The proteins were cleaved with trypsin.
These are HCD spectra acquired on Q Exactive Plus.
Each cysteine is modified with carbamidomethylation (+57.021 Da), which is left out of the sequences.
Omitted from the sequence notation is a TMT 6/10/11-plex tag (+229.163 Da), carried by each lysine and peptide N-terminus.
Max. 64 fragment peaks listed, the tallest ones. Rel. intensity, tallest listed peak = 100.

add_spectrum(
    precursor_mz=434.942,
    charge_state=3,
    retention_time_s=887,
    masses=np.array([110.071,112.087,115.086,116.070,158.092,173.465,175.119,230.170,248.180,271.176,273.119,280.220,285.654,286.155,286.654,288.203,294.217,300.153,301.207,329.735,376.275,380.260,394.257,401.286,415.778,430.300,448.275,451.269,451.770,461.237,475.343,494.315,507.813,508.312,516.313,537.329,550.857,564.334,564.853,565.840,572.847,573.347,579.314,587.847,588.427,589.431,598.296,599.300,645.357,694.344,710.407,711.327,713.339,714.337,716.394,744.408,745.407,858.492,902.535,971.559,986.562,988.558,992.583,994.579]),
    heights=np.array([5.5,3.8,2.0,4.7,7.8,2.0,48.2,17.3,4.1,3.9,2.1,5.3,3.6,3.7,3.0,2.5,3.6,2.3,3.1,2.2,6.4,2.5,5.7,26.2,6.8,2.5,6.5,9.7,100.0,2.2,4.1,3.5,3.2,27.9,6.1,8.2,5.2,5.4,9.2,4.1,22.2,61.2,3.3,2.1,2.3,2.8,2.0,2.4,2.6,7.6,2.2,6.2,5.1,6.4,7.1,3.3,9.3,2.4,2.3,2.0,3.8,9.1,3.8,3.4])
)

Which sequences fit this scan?
KAEDLLR, 0.99

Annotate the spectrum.
112.087 imm. R-NH3, 158.092 y1-NH3, 175.119 y1, 230.170 whole tag, 271.176 y2-NH3, 288.203 y2, 294.217 b1++, 329.735 b2++, 394.257 b3++, 401.286 y3, 451.770 b4++, 508.312 b5++, 516.313 y4, 564.853 b6++, 645.357 y5, 716.394 y6, 902.535 b4

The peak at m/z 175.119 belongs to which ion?
That peak, m/z 175.119, is y1: the last residue (R), charge 1+.

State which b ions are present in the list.
b1, b2, b3, b4, b5 and b6.